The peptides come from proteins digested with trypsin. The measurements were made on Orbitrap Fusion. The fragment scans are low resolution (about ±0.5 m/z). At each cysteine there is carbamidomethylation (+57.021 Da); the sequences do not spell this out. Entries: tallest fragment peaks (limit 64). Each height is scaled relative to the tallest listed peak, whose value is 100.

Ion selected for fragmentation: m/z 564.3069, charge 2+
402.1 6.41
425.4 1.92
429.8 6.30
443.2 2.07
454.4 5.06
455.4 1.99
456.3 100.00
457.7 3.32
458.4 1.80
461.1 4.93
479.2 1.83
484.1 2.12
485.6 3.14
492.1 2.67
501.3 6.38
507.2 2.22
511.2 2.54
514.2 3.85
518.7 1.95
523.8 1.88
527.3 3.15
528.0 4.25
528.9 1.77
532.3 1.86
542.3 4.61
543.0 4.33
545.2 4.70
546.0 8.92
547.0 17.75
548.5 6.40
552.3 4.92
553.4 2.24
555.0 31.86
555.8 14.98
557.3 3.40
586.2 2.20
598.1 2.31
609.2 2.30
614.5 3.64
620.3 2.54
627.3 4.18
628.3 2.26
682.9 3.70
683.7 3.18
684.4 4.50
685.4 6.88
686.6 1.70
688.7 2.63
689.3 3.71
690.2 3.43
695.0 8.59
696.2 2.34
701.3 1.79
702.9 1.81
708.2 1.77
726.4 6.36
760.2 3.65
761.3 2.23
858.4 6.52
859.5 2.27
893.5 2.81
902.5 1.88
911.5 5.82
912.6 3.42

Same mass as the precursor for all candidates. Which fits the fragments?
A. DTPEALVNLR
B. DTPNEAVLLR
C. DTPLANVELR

Final answer: A, DTPEALVNLR. For the b and y ions, the match counts are 11 for A, 5 for B and 4 for C.

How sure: high
Assignments:
456.3	y8++
555.0	p-H2O++
685.4	y6+
402.1	y3+
501.3	y4+
726.4	b7+
911.5	y8+
627.3	b6+
514.2	b5+
912.6	y8+ isotope
893.5	y8-H2O+
609.2	b6-H2O+
628.3	b6+ isotope
443.2	b4+